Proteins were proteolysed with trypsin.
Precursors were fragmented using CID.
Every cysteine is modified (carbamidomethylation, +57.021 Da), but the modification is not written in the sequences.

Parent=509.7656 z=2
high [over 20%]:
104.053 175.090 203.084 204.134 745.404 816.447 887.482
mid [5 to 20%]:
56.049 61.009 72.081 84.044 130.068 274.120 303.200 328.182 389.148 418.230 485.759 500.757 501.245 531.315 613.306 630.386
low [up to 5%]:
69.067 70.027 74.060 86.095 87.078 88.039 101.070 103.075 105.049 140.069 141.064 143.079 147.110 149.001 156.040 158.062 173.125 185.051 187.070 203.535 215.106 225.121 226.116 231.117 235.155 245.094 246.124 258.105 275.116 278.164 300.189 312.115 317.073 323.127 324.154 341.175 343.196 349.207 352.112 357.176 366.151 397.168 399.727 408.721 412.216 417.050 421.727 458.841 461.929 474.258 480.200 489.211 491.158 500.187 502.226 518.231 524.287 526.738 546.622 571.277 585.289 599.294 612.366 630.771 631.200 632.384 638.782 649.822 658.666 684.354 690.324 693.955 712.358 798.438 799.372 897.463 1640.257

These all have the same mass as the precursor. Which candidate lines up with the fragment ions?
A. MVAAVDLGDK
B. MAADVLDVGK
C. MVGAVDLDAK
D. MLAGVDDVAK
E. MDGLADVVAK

Option B: MAADVLDVGK.

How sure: 0.99
Labelled peaks: 72.081: Imm-V, 86.095: Imm-L/I, 88.039: Imm-D, 104.053: Imm-M, 147.110: y1, 175.090: a2, 187.070: internal-AD, 203.084: b2, 204.134: y2, 246.124: a3, 274.120: b3, 303.200: y3, 357.176: internal-AADV, 389.148: b4, 399.727: y8-H2O 2+, 408.721: y8 2+, 418.230: y4, 500.757: p-H2O 2+, 501.245: p-NH3 2+, 531.315: y5, 612.366: y6-H2O, 630.386: y6, 745.404: y7, 798.438: y8-H2O, 816.447: y8, 887.482: y9